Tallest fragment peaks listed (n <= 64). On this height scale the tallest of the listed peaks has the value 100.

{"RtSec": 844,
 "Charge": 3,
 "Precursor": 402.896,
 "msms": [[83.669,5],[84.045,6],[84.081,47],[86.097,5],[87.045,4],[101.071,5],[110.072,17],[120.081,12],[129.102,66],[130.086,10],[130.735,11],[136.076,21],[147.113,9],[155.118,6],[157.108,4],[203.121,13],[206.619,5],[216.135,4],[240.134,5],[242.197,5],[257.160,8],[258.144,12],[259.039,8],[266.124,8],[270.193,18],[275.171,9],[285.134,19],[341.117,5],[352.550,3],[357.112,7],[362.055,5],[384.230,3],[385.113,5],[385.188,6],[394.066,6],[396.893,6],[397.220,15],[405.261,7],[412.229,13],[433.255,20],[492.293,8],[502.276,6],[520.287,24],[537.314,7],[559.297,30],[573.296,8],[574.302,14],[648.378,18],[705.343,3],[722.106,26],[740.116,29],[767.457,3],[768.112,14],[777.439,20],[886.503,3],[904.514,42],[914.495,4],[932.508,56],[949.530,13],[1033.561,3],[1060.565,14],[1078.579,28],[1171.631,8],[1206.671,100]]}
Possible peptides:
* RIYSKFHQK | 0.99
Elemental formula: C56H87N17O13 | Calculated monoisotopic mass: 1205.6669 Da | Cleavages seen: 7 of 8 | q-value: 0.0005 | Species: Homo sapiens | Precursor neutral mass: 1205.666 Da | Stretches of unproven order: R1-I2
Peak assignments: 147.113 (y1); 275.171 (y2); 412.229 (y3); 206.619 (y3++); 559.297 (y4); 270.193 (b2); 433.255 (b3); 520.287 (b4); 648.378 (b5); 932.508 (b7); 1060.565 (b8); 129.102 (y1-H2O); 130.086 (y1-NH3); 257.160 (y2-H2O); 258.144 (y2-NH3); 502.276 (b4-H2O); 777.439 (b6-H2O); 914.495 (b7-H2O); 242.197 (a2); 405.261 (a3); 492.293 (a4); 904.514 (a7); 396.893 (precursor-H2O+++); 397.220 (precursor-NH3+++); 1206.671 (precursor); 84.045 (immonium Q-NH3); 84.081 (immonium K-NH3); 86.097 (immonium L/I); 101.071 (immonium Q); 110.072 (immonium H); 120.081 (immonium F); 136.076 (immonium Y)

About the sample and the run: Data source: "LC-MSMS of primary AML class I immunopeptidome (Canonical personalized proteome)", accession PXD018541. The sample was taken from Homo sapiens. The study sought tumor-specific antigens for an anti-leukemia vaccine by deep profiling of MHC class I-presented peptides from primary acute myeloid leukemia samples of 19 patients. Immunopeptidomes were searched against personalized canonical proteomes derived from each patient's RNA sequencing. One patient sample was expanded as a xenograft tumor in immunodeficient mice. No enzymatic digestion preceded the measurement of these peptides. The data come from Q Exactive HF.